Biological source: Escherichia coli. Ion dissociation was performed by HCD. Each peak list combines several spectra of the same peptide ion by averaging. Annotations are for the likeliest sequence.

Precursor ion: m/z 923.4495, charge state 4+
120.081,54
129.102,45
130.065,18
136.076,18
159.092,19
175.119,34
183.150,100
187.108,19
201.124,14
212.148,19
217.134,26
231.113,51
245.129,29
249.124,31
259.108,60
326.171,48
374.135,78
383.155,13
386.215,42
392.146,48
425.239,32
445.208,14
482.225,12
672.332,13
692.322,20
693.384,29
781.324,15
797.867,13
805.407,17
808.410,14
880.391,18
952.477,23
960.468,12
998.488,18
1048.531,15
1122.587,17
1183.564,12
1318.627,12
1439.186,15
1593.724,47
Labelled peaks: 175.119 -> y1; 386.215 -> y3; 693.384 -> y6; 808.410 -> y7; 1593.724 -> y13; 1439.186 -> y23++; 392.146 -> b3; 259.108 -> b2-H2O; 374.135 -> b3-H2O; 249.124 -> a2; 217.134 -> int(PF-CO); 245.129 -> int(PF); 425.239 -> int(DVPL); 781.324 -> int(PFFMEE); 120.081 -> F immonium; 136.076 -> Y immonium; 159.092 -> W immonium
Peptide call: EFDVPLLPFFMEEVYLKPQWMQDDGIHPNR
Confidence: 0.60